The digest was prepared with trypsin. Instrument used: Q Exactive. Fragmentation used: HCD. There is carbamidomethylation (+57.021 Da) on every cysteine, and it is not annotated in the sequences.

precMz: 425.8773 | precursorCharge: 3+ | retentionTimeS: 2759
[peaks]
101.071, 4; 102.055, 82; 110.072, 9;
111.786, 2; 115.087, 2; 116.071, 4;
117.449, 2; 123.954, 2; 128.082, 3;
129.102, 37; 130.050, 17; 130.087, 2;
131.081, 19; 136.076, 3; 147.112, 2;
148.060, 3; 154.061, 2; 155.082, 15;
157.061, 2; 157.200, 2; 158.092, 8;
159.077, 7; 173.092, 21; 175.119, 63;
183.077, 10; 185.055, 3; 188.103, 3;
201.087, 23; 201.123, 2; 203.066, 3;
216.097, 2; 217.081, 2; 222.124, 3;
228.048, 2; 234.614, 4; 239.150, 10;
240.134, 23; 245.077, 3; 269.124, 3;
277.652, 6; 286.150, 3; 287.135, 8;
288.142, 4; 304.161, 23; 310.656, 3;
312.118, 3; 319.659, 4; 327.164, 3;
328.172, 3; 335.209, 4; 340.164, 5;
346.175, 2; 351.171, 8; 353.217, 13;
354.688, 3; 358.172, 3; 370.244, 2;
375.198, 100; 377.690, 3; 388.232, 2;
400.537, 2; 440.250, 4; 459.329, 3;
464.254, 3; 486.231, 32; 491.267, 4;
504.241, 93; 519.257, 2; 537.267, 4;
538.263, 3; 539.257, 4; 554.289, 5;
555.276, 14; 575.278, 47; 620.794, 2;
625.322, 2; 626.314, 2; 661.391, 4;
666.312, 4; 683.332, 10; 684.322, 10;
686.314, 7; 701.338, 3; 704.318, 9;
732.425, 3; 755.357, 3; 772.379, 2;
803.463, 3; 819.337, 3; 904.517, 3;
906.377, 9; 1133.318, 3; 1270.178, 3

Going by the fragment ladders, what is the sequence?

Precursor: m/z 425.8773; charge: 3+; neutral mass: 1274.610 Da.

y ladder (C-terminus first), start = water + proton (19.018):
y1 175.119: +156.101 = R
y2 304.161: +129.042 = E
y3 375.198: +71.037 = A
y4 504.241: +129.043 = E
y5 575.278: +71.037 = A
y6 704.318: +129.040 = E
y7 819.337: +115.019 = D
y8 906.377: +87.040 = S
From the final y ion to the whole peptide (MH+): 369.24 = an unresolved gap

Series: b; read from: N-terminus; start: a proton (1.007):
b 370.244: +369.237 = an unresolved gap
b 701.338: +331.094 = an unresolved gap
b 772.379: +71.041 = A

These singly charged ions give only part of the sequence: [gap 369.237]SDEAEAER.

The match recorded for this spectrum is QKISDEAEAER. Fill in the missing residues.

369.237 Da is QKI, whose residues add up to 369.238.
Peptide mass: 1274.610 Da (calculated).

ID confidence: 99%
Explained peaks:
375.20: y3+
504.24: y4+
102.06: immonium E
175.12: y1+
575.28: y5+
486.23: y4-H2O+
240.13: b2-NH3+
304.16: y2+
201.09: internal-EA
173.09: internal-EA-CO
555.28: b5-NH3+
353.22: b3-NH3+
683.33: b6-H2O+
684.32: b6-NH3+
239.15: b2-H2O+
183.08: internal-EA-H2O
704.32: y6+
906.38: y8+
351.17: b6++
158.09: y1-NH3+
287.14: y2-NH3+
686.31: y6-H2O+
277.65: b5-H2O++
554.29: b5-H2O+
440.25: b4-NH3+
101.07: a1+
288.14: y5++
203.07: internal-SD
755.36: b7-NH3+
286.15: y2-H2O+
377.69: b7-H2O++
188.10: y3++
245.08: internal-DE
185.06: internal-SD-H2O
358.17: y3-NH3+
701.34: b6+
819.34: y7+
772.38: b7+
370.24: b3+
201.12: internal-IS
217.08: internal-DE-CO